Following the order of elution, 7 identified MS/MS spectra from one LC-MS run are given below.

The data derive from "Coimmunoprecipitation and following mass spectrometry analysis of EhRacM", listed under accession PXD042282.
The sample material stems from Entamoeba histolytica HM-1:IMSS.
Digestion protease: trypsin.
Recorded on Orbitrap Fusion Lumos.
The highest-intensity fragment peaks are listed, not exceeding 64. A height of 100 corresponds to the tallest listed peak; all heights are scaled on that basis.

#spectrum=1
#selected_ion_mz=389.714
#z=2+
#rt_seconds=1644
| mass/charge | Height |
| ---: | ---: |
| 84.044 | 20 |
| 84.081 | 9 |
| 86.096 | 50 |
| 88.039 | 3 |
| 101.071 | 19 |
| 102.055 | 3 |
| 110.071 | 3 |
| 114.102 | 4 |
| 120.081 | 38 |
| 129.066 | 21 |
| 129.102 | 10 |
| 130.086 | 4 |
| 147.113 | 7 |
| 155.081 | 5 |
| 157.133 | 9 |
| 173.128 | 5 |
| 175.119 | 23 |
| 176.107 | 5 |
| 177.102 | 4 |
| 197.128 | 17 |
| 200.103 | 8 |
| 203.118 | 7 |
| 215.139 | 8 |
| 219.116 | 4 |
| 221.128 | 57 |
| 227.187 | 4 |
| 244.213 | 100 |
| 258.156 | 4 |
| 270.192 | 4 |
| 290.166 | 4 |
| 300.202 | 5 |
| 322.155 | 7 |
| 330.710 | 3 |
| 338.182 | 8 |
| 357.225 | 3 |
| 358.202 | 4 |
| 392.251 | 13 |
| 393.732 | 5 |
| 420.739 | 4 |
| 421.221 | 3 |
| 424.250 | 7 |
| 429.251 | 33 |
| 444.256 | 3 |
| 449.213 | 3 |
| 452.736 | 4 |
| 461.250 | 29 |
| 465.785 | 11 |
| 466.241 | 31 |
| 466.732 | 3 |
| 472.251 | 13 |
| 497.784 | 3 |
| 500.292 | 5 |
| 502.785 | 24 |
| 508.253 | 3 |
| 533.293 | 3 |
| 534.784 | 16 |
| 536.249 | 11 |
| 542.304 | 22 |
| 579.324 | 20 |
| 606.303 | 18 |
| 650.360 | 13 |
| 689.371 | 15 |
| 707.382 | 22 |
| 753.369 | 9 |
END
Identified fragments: 175.119: y1 +R; 338.182: y2 +Y; 466.241: y3 +Q; 579.324: y4 +I; 290.166: y4 2+; 650.360: y5 +A; 707.382: y6 +G; 129.066: b2 +AG; 200.103: b3 +A; 449.213: y3-NH3; 101.071: a2; 84.044: imm Q-NH3; 86.096: imm L/I
Proposed sequence: AGAIQYR
Certainty: 0.99

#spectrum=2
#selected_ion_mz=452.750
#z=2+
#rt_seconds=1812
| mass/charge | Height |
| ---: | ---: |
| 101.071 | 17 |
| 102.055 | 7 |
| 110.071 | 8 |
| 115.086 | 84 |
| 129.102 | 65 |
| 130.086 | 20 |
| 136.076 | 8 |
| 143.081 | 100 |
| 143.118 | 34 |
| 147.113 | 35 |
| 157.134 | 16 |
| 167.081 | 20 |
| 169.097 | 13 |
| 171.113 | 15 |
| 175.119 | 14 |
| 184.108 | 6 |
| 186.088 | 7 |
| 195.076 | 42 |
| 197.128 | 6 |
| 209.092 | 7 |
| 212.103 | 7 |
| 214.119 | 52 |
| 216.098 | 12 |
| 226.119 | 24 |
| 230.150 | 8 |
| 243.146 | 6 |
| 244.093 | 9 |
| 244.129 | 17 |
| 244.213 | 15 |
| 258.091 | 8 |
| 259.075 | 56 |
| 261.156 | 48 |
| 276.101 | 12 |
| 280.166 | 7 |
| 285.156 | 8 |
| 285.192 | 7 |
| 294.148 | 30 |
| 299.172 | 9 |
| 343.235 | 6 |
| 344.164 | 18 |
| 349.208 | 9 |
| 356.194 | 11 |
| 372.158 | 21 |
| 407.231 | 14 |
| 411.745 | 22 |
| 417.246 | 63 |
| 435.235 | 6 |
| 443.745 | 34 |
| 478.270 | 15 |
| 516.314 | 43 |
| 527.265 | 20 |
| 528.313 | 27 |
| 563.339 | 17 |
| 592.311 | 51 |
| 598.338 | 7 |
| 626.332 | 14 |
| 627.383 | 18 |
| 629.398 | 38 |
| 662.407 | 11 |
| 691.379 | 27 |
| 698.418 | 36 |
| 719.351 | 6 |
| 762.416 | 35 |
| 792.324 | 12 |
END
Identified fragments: 147.113: y1 +K; 294.148: y2 +M[+15.9949]; 407.231: y3 +L; 478.270: y4 +A; 592.311: y5 +N; 691.379: y6 +V; 762.416: y7 +A; 143.081: b2 +AA; 214.119: b3 +A; 129.102: y1-H2O; 130.086: y1-NH3; 230.150: y2-CH4SO; 343.235: y3-CH4SO; 528.313: y5-CH4SO; 627.383: y6-CH4SO; 698.418: y7-CH4SO; 115.086: a2; 443.745: parent-H2O 2+; 285.156: AVN internal; 299.172: NAL internal; 356.194: AAVN internal
Proposed sequence: AAAVNALM[+15.9949]K
Certainty: 0.99

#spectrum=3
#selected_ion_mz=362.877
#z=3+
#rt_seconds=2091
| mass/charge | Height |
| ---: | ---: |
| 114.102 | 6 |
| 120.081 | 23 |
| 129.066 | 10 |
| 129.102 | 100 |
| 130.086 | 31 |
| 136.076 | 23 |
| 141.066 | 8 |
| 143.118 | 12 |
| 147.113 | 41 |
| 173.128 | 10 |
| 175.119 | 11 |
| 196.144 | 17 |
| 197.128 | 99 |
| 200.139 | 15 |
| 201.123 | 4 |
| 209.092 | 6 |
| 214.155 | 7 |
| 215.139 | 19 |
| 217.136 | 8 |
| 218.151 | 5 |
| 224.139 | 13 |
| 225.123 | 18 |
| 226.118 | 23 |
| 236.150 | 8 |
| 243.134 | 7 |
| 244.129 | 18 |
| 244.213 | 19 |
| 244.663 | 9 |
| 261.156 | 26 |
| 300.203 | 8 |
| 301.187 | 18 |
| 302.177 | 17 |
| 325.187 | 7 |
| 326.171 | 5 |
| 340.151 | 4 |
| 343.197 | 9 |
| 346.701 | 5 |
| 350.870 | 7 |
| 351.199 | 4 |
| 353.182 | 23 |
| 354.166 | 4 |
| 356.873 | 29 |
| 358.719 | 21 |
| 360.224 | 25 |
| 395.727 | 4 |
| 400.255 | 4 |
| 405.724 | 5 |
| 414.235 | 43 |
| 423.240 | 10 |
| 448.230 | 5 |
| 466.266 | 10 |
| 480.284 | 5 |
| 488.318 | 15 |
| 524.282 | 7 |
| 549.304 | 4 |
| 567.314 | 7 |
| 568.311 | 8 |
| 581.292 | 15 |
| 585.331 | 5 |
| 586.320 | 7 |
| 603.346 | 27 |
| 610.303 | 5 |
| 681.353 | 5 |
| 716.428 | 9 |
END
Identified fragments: 147.113: y1 +K; 261.156: y2 +N; 360.224: y3 +V; 488.318: y4 +K; 244.663: y4 2+; 603.346: y5 +D; 302.177: y5 2+; 716.428: y6 +L; 358.719: y6 2+; 423.240: y7 2+ +E; 129.102: y1-H2O; 130.086: y1-NH3; 244.129: y2-NH3; 236.150: y4-NH3 2+; 585.331: y5-H2O; 586.320: y5-NH3; 414.235: y7-H2O 2+; 224.139: b2-H2O; 225.123: b2-NH3; 353.182: b3-H2O; 354.166: b3-NH3; 466.266: b4-H2O; 581.292: b5-H2O; 214.155: a2; 343.197: a3; 356.873: parent-H2O 3+; 215.139: LE-CO internal; 243.134: LE internal
Proposed sequence: QLELDKVNK
Certainty: 0.99

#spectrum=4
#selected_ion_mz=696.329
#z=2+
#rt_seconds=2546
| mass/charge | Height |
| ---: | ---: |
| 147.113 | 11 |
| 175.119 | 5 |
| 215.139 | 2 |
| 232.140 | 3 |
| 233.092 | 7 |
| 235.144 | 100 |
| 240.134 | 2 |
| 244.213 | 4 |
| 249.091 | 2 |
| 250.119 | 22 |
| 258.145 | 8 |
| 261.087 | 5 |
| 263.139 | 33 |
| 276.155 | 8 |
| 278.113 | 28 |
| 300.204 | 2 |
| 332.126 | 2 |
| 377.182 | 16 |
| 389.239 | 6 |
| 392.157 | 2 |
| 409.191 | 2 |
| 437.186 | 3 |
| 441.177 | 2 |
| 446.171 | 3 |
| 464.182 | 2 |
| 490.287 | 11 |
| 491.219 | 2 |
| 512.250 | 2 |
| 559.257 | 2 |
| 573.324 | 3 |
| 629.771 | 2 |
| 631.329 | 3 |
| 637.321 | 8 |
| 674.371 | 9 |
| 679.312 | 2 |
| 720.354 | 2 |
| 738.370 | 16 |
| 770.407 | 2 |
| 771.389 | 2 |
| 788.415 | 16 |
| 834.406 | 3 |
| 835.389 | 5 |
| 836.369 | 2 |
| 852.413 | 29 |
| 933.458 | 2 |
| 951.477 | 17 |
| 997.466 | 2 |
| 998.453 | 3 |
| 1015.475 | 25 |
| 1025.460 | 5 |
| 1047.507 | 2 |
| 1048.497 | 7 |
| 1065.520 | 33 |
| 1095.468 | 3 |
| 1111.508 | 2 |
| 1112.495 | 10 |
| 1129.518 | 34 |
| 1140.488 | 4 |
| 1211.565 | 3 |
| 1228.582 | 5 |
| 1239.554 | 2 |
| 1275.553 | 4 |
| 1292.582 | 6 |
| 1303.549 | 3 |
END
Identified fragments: 147.113: y1 +K; 276.155: y2 +E; 389.239: y3 +L; 490.287: y4 +T; 637.321: y5 +M[+15.9949]; 738.370: y6 +T; 852.413: y7 +N; 1015.475: y8 +Y; 1129.518: y9 +N; 1292.582: y10 +Y; 263.139: b2 +VY; 377.182: b3 +N; 258.145: y2-H2O; 573.324: y5-CH4SO; 674.371: y6-CH4SO; 720.354: y6-H2O; 788.415: y7-CH4SO; 834.406: y7-H2O; 835.389: y7-NH3; 951.477: y8-CH4SO; 997.466: y8-H2O; 998.453: y8-NH3; 1065.520: y9-CH4SO; 1111.508: y9-H2O; 1112.495: y9-NH3; 1228.582: y10-CH4SO; 1275.553: y10-NH3; 235.144: a2; 215.139: TL internal; 249.091: TM[+15.9949] internal; 250.119: YN-CO internal; 278.113: YN internal; 392.157: NYN internal; 441.177: YNY internal; 464.182: NTM[+15.9949]T internal; 491.219: M[+15.9949]TLE internal
Proposed sequence: VYNYNTM[+15.9949]TLEK
Certainty: 0.99

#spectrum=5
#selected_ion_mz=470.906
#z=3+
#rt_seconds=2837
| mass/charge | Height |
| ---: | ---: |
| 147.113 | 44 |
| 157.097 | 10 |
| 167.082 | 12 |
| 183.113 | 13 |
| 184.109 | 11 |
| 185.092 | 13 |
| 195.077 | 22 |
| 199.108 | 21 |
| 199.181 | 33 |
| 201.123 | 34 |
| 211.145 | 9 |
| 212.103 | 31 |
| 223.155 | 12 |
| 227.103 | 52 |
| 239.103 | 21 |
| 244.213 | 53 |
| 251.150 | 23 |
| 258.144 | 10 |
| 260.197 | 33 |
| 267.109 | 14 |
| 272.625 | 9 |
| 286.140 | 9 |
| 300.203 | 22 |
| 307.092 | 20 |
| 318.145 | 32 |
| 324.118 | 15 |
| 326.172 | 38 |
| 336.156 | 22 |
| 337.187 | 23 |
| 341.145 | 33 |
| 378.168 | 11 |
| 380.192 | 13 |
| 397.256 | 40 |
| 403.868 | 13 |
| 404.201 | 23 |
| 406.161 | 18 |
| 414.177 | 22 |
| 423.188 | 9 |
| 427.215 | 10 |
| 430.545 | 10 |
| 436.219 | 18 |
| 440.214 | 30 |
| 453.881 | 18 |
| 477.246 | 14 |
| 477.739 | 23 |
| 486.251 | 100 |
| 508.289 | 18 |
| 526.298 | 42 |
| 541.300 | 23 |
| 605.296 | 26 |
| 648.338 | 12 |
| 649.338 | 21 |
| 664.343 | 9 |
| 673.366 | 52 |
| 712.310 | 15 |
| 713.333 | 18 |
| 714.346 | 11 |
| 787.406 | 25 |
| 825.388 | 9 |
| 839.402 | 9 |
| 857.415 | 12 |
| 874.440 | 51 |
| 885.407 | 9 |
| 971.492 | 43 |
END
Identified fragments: 147.113: y1 +K; 260.197: y2 +I; 397.256: y3 +H; 526.298: y4 +E; 673.366: y5 +F; 337.187: y5 2+; 787.406: y6 +N; 874.440: y7 +S; 971.492: y8 +P; 486.251: y8 2+; 212.103: b2 +NP; 341.145: b3 +E; 440.214: b4 +V; 885.407: b8; 508.289: y4-H2O; 857.415: y7-NH3; 477.246: y8-H2O 2+; 477.739: y8-NH3 2+; 195.077: b2-NH3; 324.118: b3-NH3; 423.188: b4-NH3; 184.109: a2; 157.097: PS-CO internal; 167.082: PS-H2O internal; 185.092: PS internal; 199.108: PE-CO internal; 223.155: HI-CO internal; 227.103: PE internal; 251.150: HI internal; 267.109: EH internal; 326.172: PEV internal; 380.192: EHI internal; 414.177: FEH internal; 712.310: PSNFEH internal
Proposed sequence: NPEVPSNFEHIK
Certainty: 0.99

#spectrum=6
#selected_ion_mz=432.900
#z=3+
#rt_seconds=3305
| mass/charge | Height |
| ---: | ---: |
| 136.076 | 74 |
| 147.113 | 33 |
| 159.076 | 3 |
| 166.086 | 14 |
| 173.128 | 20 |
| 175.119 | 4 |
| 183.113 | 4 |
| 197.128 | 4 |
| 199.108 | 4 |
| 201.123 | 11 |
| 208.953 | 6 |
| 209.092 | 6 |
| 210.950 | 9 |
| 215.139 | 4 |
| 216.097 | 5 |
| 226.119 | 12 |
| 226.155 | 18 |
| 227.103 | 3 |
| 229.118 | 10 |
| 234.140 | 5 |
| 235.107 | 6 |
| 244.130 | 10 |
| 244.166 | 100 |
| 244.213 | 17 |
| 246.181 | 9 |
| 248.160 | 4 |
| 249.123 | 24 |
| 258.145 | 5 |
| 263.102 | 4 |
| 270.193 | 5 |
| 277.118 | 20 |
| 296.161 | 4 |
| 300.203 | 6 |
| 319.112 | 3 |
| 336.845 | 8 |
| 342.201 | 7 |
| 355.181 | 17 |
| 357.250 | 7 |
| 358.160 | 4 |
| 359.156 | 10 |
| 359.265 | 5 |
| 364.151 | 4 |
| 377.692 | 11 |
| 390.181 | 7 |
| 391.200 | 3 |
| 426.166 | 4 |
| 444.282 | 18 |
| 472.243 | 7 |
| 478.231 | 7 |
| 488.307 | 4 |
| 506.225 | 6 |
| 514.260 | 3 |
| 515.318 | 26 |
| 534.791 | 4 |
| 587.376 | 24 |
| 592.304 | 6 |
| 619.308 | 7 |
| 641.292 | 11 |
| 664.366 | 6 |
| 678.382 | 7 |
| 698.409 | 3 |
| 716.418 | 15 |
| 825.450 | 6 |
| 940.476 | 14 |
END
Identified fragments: 147.113: y1 +K; 244.166: y2 +P; 357.250: y3 +L; 444.282: y4 +S; 515.318: y5 +A; 678.382: y6 +Y; 825.450: y7 +F; 940.476: y8 +D; 534.791: y9 2+ +K; 592.304: y10 2+ +D; 229.118: b2 +ID; 472.243: b4 +KD; 619.308: b5 +F; 226.155: y2-H2O; 201.123: a2; 159.076: AS internal; 235.107: YA internal; 244.130: DK internal; 263.102: DF internal; 359.156: DKD internal; 391.200: KDF internal; 426.166: DFY internal; 506.225: DKDF internal; 136.076: imm Y
Proposed sequence: IDKDFYASLPK
Certainty: 0.99
Further peaks fit a co-eluting peptide: FEVEIVK, 2+, precursor 432.25. Ions: 246.181: y2; 277.118: b2; 359.265: y3; 488.307: y4; 587.376: y5; 716.418: y6

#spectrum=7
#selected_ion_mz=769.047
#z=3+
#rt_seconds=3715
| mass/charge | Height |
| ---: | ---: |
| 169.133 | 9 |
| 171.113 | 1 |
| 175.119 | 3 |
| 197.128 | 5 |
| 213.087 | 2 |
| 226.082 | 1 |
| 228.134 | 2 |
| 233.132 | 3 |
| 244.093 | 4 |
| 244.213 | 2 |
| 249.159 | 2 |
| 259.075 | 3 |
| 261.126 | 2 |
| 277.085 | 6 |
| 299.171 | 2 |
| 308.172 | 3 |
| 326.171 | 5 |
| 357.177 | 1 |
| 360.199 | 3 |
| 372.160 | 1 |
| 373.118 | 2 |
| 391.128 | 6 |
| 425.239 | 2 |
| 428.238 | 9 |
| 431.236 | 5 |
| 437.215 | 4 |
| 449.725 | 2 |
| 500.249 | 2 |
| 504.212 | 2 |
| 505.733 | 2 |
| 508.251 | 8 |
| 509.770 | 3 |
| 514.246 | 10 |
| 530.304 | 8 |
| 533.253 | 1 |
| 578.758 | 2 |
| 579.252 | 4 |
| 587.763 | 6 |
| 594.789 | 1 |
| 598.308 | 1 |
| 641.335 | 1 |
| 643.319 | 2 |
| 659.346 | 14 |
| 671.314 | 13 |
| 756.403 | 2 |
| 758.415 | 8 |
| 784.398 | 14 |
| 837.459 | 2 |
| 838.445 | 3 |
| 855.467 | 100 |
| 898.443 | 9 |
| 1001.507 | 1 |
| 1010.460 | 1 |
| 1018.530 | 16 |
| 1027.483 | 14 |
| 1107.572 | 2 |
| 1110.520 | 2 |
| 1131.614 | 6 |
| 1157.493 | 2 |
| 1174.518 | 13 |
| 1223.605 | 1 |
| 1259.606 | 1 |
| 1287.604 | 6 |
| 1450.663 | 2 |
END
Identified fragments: 175.119: y1 +R; 360.199: y3 +GQ; 431.236: y4 +A; 530.304: y5 +V; 659.346: y6 +E; 758.415: y7 +V; 855.467: y8 +P; 428.238: y8 2+; 1018.530: y9 +Y; 509.770: y9 2+; 1131.614: y10 +L; 171.113: b2 +AV; 308.172: b3 +H; 437.215: b4 +E; 508.251: b5 +A; 671.314: b6 +Y; 784.398: b7 +L; 898.443: b8 +N; 449.725: b8 2+; 1027.483: b9 +E; 514.246: b9 2+; 1174.518: b10 +M[+15.9949]; 587.763: b10 2+; 1287.604: b11 +L; 1450.663: b12 +Y; 641.335: y6-H2O; 837.459: y8-H2O; 838.445: y8-NH3; 1001.507: y9-NH3; 1010.460: b9-NH3; 505.733: b9-NH3 2+; 1110.520: b10-CH4SO; 1157.493: b10-NH3; 578.758: b10-H2O 2+; 579.252: b10-NH3 2+; 1223.605: b11-CH4SO; 643.319: a6; 756.403: a7; 1259.606: a11; 169.133: PV-CO internal; 197.128: PV internal; 226.082: NE-H2O internal; 228.134: LN internal; 233.132: M[+15.9949]L-CO internal; 244.093: NE internal; 259.075: EM[+15.9949]-H2O internal; 261.126: M[+15.9949]L internal; 277.085: EM[+15.9949] internal; 326.171: PVE internal; 357.177: LNE internal; 373.118: NEM[+15.9949]-H2O internal; 391.128: NEM[+15.9949] internal; 425.239: PVEV internal; 504.212: LNEM[+15.9949] internal
Proposed sequence: AVHEAYLNEM[+15.9949]LYPVEVAGQR
Certainty: 0.99